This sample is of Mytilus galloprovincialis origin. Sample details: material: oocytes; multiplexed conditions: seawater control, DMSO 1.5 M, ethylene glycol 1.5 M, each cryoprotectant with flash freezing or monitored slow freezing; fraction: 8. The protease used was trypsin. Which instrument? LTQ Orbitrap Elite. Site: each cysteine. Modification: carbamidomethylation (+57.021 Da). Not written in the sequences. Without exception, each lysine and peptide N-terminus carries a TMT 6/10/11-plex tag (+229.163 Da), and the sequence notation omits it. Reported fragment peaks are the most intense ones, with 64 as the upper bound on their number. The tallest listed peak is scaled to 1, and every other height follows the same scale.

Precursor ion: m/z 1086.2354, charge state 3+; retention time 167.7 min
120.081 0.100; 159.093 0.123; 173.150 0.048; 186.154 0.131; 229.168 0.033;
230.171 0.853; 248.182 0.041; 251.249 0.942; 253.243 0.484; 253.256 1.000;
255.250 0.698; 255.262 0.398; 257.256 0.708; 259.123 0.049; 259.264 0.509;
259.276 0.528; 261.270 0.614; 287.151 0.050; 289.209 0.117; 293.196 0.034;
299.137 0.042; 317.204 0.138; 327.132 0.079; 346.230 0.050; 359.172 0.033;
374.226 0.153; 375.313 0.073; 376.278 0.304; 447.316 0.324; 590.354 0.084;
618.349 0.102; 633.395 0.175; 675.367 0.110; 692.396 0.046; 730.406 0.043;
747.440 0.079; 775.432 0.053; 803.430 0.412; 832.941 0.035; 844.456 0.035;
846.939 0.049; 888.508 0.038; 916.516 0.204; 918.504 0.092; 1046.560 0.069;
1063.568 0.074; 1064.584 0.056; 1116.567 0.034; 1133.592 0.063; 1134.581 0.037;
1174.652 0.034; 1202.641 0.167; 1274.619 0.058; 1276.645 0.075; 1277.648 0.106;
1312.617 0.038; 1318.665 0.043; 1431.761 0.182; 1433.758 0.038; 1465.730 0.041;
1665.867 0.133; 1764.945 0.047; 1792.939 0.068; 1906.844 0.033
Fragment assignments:
m/z 230.17: intact tag
m/z 803.43: b6
m/z 447.32: y2
m/z 376.28: y1
m/z 916.52: b7
m/z 1431.76: b11
m/z 633.40: y3
m/z 1202.64: b9-NH3
m/z 374.23: b2
m/z 317.20: b1
m/z 159.09: immonium W
m/z 289.21: a1
m/z 675.37: b5
m/z 618.35: b4
m/z 120.08: immonium F
m/z 918.50: y6
m/z 590.35: a4
m/z 747.44: y4
m/z 327.13: int. PDN
m/z 1046.56: y8
m/z 1133.59: y9
m/z 775.43: a6
m/z 346.23: a2
m/z 846.94: b13^2+
m/z 730.41: y4-NH3
m/z 1318.67: y11
m/z 1465.73: y12
m/z 1134.58: b19^2+
m/z 844.46: y5-NH3
m/z 1116.57: y9-NH3
m/z 359.17: int. GPFG
Likeliest peptide: SGPFGQIFRPDNFVFGQSGAGNNWAK - favoured, 65%; SGPFGQLFRPDNFVFGQSGAGNNWAK - outside chance, 35%
Mass alone cannot separate the I and L versions.
Observed mass: 3255.684 Da